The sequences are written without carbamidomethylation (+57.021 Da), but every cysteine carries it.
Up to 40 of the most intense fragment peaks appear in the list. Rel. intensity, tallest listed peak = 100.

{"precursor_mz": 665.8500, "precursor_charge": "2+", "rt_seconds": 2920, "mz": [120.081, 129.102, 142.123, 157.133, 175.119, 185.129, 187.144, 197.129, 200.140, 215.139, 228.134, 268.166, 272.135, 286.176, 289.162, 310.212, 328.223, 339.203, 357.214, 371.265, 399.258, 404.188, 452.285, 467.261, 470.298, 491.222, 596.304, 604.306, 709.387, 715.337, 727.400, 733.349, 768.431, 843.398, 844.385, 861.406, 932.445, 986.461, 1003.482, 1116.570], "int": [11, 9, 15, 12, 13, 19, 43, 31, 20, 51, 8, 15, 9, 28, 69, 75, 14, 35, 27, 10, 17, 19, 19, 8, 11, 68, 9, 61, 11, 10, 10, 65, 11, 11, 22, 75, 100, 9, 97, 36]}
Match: ITIAAQELSDNR
Est. probability: 99%
PTMs: none; Monoisotopic mass: 1329.6888 Da; Matched intensity: 89%; Protein match: Copine-2 (CPNE2, Q96FN4); Protein's organism: Homo sapiens; Observed mass: 1329.685 Da; Residues the ladder does not order: I1-T2
Peak identities: {"175.119": "y1", "289.162": "y2", "404.188": "y3", "491.222": "y4", "604.306": "y5", "733.349": "y6", "861.406": "y7", "932.445": "y8", "1003.482": "y9", "1116.570": "y10", "215.139": "b2", "328.223": "b3", "399.258": "b4", "470.298": "b5", "727.400": "b7", "272.135": "y2-17", "715.337": "y6-18", "843.398": "y7-18", "844.385": "y7-17", "986.461": "y9-17", "197.129": "b2-18", "310.212": "b3-18", "452.285": "b5-18", "709.387": "b7-18", "187.144": "a2", "371.265": "a4", "157.133": "int(IA-28)", "185.129": "int(IA)", "268.166": "int(TIA-18)", "286.176": "int(TIA)", "357.214": "int(TIAA)"}

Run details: Sampled organism(s): Homo sapiens. The spectra were recorded with HCD fragmentation.